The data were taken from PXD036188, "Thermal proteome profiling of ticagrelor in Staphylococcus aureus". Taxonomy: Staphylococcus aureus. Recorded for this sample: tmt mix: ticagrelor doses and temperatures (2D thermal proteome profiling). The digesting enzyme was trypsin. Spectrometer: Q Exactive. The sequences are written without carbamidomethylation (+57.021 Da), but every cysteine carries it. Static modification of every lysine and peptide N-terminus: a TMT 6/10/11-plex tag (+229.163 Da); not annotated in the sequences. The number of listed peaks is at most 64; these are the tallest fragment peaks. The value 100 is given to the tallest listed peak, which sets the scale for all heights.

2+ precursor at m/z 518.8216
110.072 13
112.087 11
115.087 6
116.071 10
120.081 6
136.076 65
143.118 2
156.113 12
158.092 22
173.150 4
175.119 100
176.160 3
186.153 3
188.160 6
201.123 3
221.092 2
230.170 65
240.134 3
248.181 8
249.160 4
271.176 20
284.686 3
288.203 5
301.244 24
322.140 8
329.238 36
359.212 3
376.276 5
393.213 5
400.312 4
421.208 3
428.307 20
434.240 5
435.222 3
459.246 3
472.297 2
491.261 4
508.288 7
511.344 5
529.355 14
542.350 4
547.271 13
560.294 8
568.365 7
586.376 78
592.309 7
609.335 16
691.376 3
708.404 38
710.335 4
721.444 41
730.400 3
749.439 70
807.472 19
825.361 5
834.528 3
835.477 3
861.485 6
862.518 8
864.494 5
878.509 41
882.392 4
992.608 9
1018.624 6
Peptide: VVTGYLR [firm]
Mods: only the fixed ones
Share of listed intensity explained: 75%
Protein: Aconitate hydratase A (acnA, P63433)
Residues: 483-489
Organism: Staphylococcus aureus
Order taken from the database: none
Peak annotations:
| m/z | ion |
|---|---|
| 112.087 | imm R-NH3 |
| 136.076 | imm Y |
| 158.092 | y1-NH3 |
| 175.119 | y1 |
| 201.123 | int(VT) |
| 221.092 | int(GY) |
| 230.170 | cleaved tag |
| 271.176 | y2-NH3 |
| 288.203 | y2 |
| 301.244 | a1 |
| 322.140 | int(TGY) |
| 329.238 | b1 |
| 400.312 | a2 |
| 421.208 | int(VTGY) |
| 428.307 | b2 |
| 434.240 | y3-NH3 |
| 435.222 | int(TGYL) |
| 491.261 | y4-NH3 |
| 508.288 | y4 |
| 511.344 | b3-H2O |
| 529.355 | b3 |
| 568.365 | b4-H2O |
| 586.376 | b4 |
| 592.309 | y5-NH3 |
| 609.335 | y5 |
| 691.376 | y6-NH3 |
| 708.404 | y6 |
| 721.444 | a5 |
| 749.439 | b5 |
| 834.528 | a6 |
| 862.518 | b6 |